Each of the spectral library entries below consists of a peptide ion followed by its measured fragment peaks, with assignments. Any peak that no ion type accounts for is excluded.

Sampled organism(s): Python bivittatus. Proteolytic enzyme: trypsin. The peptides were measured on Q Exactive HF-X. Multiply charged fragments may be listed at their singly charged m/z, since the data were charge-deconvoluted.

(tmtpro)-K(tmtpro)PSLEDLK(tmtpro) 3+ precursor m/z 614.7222
305.214	37	whole tag
451.320	42	y1
564.404	46	y2
679.431	20	y3
709.521	29	a1
737.516	70	b1
808.474	13	y4
1105.641	100	y7
1278.753	48	b6
Assignment confidence: 99%